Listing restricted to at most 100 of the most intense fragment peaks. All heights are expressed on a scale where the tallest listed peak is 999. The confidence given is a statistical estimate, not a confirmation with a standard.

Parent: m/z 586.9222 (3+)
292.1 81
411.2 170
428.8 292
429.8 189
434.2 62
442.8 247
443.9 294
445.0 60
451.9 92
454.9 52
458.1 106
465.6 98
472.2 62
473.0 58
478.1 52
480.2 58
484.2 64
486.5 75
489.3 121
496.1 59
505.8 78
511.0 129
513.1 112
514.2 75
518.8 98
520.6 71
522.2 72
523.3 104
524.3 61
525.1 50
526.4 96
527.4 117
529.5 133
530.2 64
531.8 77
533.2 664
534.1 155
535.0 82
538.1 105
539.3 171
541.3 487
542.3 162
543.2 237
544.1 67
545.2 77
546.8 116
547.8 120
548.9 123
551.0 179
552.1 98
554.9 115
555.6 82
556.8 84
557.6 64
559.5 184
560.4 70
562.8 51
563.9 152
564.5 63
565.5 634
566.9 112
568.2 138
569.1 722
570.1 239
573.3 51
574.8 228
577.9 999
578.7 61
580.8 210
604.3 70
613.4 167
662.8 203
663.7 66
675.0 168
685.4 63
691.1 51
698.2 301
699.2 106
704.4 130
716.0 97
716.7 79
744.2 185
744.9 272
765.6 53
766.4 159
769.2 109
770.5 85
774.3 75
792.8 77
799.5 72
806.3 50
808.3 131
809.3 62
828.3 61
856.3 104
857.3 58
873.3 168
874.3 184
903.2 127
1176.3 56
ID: FGM(+15.99)HADVESADGDVHR
Probability correct: 0.99
Competing matches: nothing close
Modifications: oxidation on M3; Molecular formula: C72H107N23O27S; Theoretical neutral mass: 1757.7427 Da; Error: +1.1 ppm; Bonds covered: 9 of 15; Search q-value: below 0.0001; Species: Escherichia coli; Observed mass: 1757.745 Da
Fragment matches: y5²⁺ = 292.1; y3 = 411.2; y8²⁺ = 428.8; y15³⁺ = 538.1; b6 or b13²⁺ = 675.0; y6 = 698.2; y6 13C = 699.2; y13²⁺ = 704.4; y7 = 769.2; b7 = 774.3; b15²⁺ = 792.8; y15²⁺ = 806.3; y8 = 856.3; y8 13C = 857.3; b8 = 903.2; b11 = 1176.3

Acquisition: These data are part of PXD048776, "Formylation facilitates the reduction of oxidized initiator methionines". Biological source: Escherichia coli. Recorded for this sample: method: C18 nanoLC, Orbitrap Fusion Lumos, positive mode, DDA CID. Enzymatic digestion was performed using trypsin. Fragmentation method: CID. Fragment tolerance: 0.5 m/z.